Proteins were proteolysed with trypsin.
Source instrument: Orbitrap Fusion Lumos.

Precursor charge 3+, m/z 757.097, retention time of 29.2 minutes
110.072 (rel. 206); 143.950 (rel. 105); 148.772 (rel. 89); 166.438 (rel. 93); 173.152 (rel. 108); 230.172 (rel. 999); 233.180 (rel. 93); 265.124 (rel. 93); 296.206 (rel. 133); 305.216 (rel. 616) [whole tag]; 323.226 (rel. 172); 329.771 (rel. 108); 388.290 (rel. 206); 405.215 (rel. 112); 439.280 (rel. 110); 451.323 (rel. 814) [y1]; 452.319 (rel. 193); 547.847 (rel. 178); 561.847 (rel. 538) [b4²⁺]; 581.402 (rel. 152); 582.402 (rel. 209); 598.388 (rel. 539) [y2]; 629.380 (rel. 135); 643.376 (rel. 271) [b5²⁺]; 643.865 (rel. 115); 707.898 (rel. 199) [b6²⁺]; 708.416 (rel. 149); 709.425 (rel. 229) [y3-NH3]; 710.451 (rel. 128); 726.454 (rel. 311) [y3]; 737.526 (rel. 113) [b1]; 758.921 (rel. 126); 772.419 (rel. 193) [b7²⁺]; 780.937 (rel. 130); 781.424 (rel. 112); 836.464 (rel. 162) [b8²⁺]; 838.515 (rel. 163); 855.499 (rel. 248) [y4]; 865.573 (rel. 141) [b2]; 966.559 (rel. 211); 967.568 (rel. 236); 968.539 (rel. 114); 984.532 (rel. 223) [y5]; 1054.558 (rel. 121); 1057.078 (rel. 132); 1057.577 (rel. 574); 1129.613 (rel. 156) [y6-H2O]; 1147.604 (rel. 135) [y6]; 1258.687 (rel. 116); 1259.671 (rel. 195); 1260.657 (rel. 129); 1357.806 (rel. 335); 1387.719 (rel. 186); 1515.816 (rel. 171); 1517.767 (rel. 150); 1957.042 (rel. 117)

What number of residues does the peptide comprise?
10 residues long.

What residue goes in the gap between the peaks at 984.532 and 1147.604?
For a gap of 163.072, the match is tyrosine (Y), with residue mass 163.063.

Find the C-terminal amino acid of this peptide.
Lysine [K].

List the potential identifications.
[+304.2071]-K[+304.2071]QQEYEEQFK[+304.2071] [high]

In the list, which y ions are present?
y1, y2, y3, y4, y5 and y6.

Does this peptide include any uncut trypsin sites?
After K1; 1 in total.